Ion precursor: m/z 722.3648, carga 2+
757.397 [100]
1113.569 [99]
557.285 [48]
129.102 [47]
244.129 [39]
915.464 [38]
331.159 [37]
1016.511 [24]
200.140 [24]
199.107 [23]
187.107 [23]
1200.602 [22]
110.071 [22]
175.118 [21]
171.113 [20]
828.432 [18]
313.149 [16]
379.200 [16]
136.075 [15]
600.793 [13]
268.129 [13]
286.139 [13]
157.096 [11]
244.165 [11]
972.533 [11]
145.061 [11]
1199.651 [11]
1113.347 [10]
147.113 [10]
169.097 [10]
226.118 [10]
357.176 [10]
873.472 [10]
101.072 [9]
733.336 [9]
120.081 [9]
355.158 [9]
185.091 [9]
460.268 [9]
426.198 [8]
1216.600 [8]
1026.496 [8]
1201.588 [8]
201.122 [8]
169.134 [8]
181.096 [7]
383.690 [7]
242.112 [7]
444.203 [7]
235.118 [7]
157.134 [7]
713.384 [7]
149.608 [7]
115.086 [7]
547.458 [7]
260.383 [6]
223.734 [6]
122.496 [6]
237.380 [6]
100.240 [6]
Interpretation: SGVSPTSAPAEWVR
Conf.: 99%
Competing matches: -
Chemical formula: C63H98N18O21
Error: -0.2 ppm
Share of listed intensity explained: 67%
Bond coverage: 9 of 13
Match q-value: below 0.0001
Measured neutral mass: 1442.715 Da
Peaks accounted for: 129.102 = internal GV-CO; 145.061 = b_2; 157.096 = internal GV; 169.097 = internal AP; 171.113 = internal PT-CO; 175.118 = y_1; 181.096 = internal PT-H2O; 185.091 = internal SP; 187.107 = internal VS; 199.107 = internal PT; 226.118 = b_3-H2O; 244.129 = b_3; 268.129 = internal SPT-H2O; 286.139 = internal SPT; 313.149 = b_4-H2O; 331.159 = b_4; 357.176 = internal PTSA; 460.268 = y_3; 557.285 = y_10(2+); 757.397 = y_6; 828.432 = y_7; 915.464 = y_8; 1016.511 = y_9; 1113.569 = y_10; 1200.602 = y_11

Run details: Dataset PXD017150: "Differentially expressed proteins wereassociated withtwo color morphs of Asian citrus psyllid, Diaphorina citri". Sample: Diaphorina citri. enzyme=trypsin. The spectra were recorded on Q Exactive.